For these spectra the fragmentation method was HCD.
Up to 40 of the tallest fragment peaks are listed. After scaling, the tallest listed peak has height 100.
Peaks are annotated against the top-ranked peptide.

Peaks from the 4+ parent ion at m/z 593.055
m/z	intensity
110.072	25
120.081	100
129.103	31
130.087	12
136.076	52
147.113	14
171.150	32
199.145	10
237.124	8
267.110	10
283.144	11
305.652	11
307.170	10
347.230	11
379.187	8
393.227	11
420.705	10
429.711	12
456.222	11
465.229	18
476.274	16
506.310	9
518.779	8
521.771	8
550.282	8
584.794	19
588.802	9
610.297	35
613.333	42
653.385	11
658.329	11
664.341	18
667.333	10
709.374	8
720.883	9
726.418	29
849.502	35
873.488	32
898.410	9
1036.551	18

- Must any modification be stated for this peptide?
  Modifications to report: none.

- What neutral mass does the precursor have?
  M = (m/z − 1.00728) × 4 = 2368.191 Da.

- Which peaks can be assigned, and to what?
  147.113  y1
347.230  y3
476.274  y4
613.333  y5
307.170  y5(2+)
726.418  y6
873.488  y7
1036.551  y8
518.779  y8(2+)
664.341  y11(2+)
720.883  y12(2+)
237.124  b4(2+)
610.297  b5
305.652  b5(2+)
379.187  b6(2+)
429.711  b7(2+)
465.229  b8(2+)
521.771  b9(2+)
550.282  b10(2+)
667.333  b12(2+)
129.103  y1-18
130.087  y1-17
420.705  b7-18(2+)
456.222  b8-18(2+)
584.794  b11-18(2+)
658.329  b12-18(2+)
588.802  precursor-17(4+)
267.110  internal-EH
110.072  imm H
120.081  imm F
136.076  imm Y

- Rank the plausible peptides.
  - KSQEHFTALGSFYFLHESLK (99%)